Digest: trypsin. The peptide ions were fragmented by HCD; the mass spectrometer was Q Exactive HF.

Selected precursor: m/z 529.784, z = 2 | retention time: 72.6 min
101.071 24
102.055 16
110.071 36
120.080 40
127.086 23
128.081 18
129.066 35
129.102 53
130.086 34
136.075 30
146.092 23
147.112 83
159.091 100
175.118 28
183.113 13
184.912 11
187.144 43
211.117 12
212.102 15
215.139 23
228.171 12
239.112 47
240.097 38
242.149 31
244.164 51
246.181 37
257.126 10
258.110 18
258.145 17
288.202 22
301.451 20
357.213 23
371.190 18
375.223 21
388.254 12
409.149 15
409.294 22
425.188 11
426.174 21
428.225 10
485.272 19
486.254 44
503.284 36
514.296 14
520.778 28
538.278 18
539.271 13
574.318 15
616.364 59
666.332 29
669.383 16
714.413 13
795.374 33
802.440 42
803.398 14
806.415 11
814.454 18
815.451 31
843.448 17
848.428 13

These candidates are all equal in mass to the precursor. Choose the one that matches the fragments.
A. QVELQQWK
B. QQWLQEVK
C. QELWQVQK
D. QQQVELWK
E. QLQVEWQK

B, that is, QQWLQEVK.

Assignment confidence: 99%
Annotated peaks: 159.091: immonium W, 147.112: y1, 616.364: y5, 129.102: y1-H2O, 239.112: b2-H2O, 486.254: y4-NH3, 802.440: y6, 240.097: b2-NH3, 246.181: y2, 503.284: y4, 130.086: y1-NH3, 795.374: b6-H2O, 242.149: internal LQ, 666.332: b5-H2O, 520.778: p-H2O^2, 101.071: a1, 357.213: y3-H2O, 375.223: y3, 426.174: b3-NH3, 485.272: y4-H2O, 258.110: internal QE, 371.190: internal LQE, 538.278: b4-H2O, 102.055: immonium E, 228.171: y2-H2O, 425.188: b3-H2O, 257.126: b2